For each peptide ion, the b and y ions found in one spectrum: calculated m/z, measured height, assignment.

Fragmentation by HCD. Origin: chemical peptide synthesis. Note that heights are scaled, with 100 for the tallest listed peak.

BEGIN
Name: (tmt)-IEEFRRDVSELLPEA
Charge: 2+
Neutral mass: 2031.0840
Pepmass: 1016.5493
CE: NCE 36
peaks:
(219.098,4) "y2"
(316.150,83) "y3"
(343.254,36) "b1"
(429.234,9) "y4"
(472.297,18) "b2"
(588.322,29) "b7++"
(601.339,21) "b3"
(637.856,5) "b8++"
(681.372,9) "b9++"
(716.383,8) "y12++"
(745.894,100) "b10++"
(748.408,7) "b4"
(780.904,13) "y13++"
(802.436,58) "b11++"
(858.978,55) "b12++"
(904.509,9) "b5"
(907.504,9) "b13++"
(972.025,35) "b14++"
(1128.589,8) "y10"
(1175.637,4) "b7"
(1431.759,3) "y12"
END

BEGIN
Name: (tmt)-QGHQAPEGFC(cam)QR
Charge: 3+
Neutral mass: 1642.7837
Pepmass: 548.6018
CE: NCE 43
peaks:
(120.081,6) "imm F"
(175.119,25) "y1"
(276.658,46) "b3++"
(303.178,8) "y2"
(340.688,89) "b4++"
(358.229,33) "b1"
(376.206,10) "b5++"
(415.250,73) "b2"
(447.200,8) "y7++"
(463.208,8) "y3"
(552.309,100) "b3"
(610.277,5) "y4"
(667.298,45) "y5"
(680.368,16) "b4"
(751.405,5) "b5"
(796.341,22) "y6"
(893.393,49) "y7"
(964.431,10) "y8"
END

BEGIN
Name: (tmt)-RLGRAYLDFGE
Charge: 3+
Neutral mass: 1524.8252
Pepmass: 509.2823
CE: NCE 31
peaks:
(148.060,30) "y1"
(205.082,28) "y2"
(352.150,4) "y3"
(356.743,2) "b4++"
(473.793,4) "b6++"
(530.335,6) "b7++"
(587.848,100) "b8++"
(661.383,17) "b9++"
(689.893,36) "b10++"
END

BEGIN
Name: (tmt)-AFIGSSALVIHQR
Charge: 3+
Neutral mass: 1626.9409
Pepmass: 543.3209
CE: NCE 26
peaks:
(175.119,9) "y1"
(220.622,12) "y3++"
(277.164,19) "y4++"
(301.207,2) "b1"
(303.178,17) "y2"
(326.698,21) "y5++"
(383.240,23) "y6++"
(418.759,10) "y7++"
(440.236,55) "y3"
(448.276,9) "b2"
(462.275,9) "y8++"
(505.791,4) "y9++"
(534.301,6) "y10++"
(553.320,100) "y4"
(561.360,10) "b3"
(618.381,14) "b4"
(652.389,84) "y5"
(663.393,11) "b11++"
(664.378,3) "y12++"
(705.413,14) "b5"
(727.422,6) "b12++"
(765.473,37) "y6"
(792.445,18) "b6"
(836.510,11) "y7"
(863.482,66) "b7"
(923.542,5) "y8"
(976.567,34) "b8"
(1010.574,1) "y9"
(1067.596,2) "y10"
(1075.635,12) "b9"
(1188.719,4) "b10"
END

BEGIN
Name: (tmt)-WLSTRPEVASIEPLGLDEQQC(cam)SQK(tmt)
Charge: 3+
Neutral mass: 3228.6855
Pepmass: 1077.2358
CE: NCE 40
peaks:
(376.276,100) "y1"
(416.250,39) "b1"
(437.261,8) "b5++"
(504.334,31) "y2"
(529.334,28) "b2"
(550.309,17) "b7++"
(591.366,50) "y3"
(599.843,7) "b8++"
(616.366,16) "b3"
(635.361,16) "b9++"
(678.877,49) "b10++"
(717.413,9) "b4"
(735.419,20) "b11++"
(751.397,42) "y4"
(799.941,39) "b12++"
(848.467,11) "b13++"
(873.514,15) "b5"
(879.456,22) "y5"
(1007.514,14) "y6"
(1047.575,6) "b17++"
(1099.610,12) "b7"
(1136.557,13) "y7"
(1251.584,10) "y8"
(1269.715,6) "b9"
(1356.747,13) "b10"
(1364.668,5) "y9"
(1421.689,8) "y10"
(1598.874,14) "b12"
(1631.826,8) "y12"
END

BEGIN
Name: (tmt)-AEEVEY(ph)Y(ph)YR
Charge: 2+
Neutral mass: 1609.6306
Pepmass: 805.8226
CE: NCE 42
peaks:
(175.119,100) "y1"
(301.207,51) "b1"
(338.182,18) "y2"
(430.250,54) "b2"
(559.292,76) "b3"
(581.212,10) "y3"
(591.201,3) "y7++"
(658.361,42) "b4"
(787.404,74) "b5"
(824.242,14) "y4"
(1030.433,23) "b6"
(1052.353,8) "y6"
(1436.526,3) "b8"
END

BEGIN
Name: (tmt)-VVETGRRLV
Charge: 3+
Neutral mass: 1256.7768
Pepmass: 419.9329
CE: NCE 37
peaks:
(118.086,6) "y1"
(231.170,4) "y2"
(300.701,4) "y5++"
(329.239,100) "b1"
(351.224,48) "y6++"
(415.746,13) "y7++"
(428.307,94) "b2"
(436.264,7) "b6++"
(465.280,21) "y8++"
(514.314,3) "b7++"
(557.350,60) "b3"
(658.397,2) "b4"
(701.442,2) "y6"
(715.419,2) "b5"
(830.484,3) "y7"
(929.553,1) "y8"
END

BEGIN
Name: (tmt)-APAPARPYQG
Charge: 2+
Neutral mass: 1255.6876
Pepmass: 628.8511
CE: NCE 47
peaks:
(204.098,30) "y2"
(301.207,100) "b1"
(367.161,8) "y3"
(397.248,4) "b6++"
(398.260,21) "b2"
(464.214,36) "y4"
(469.297,95) "b3"
(620.315,6) "y5"
(637.387,14) "b5"
(788.405,22) "y7"
(859.442,9) "y8"
(956.495,37) "y9"
END

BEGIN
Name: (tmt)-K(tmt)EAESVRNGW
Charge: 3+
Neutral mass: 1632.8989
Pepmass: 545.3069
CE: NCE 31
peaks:
(205.097,36) "y1"
(262.119,29) "y2"
(294.218,30) "b1++"
(358.739,66) "b2++"
(394.258,17) "b3++"
(458.779,61) "b4++"
(502.295,79) "b5++"
(551.829,100) "b6++"
(629.880,26) "b7++"
(686.901,18) "b8++"
(718.363,69) "y6"
(847.406,45) "y7"
(918.443,90) "y8"
(1047.485,45) "y9"
END

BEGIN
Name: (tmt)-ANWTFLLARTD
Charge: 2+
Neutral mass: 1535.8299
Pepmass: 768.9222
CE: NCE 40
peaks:
(134.045,3) "y1"
(235.092,21) "y2"
(301.207,64) "b1"
(391.194,14) "y3"
(415.250,59) "b2"
(462.231,19) "y4"
(575.315,16) "y5"
(601.330,32) "b3"
(651.880,19) "b9++"
(688.399,34) "y6"
(702.377,76) "b4"
(835.467,22) "y7"
(849.446,100) "b5"
(936.515,24) "y8"
(962.530,56) "b6"
(1075.614,16) "b7"
(1122.594,16) "y9"
(1146.651,12) "b8"
(1236.637,23) "y10"
END

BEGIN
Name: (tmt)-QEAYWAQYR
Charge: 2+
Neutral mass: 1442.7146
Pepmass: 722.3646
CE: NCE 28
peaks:
(175.119,4) "y1"
(358.229,3) "b1"
(487.271,4) "b2"
(537.278,1) "y4"
(558.308,2) "b3"
(721.372,5) "b4"
(723.357,100) "y5"
(907.451,3) "b5"
(957.458,2) "y7"
(978.488,2) "b6"
(1086.500,2) "y8"
(1106.547,2) "b7"
END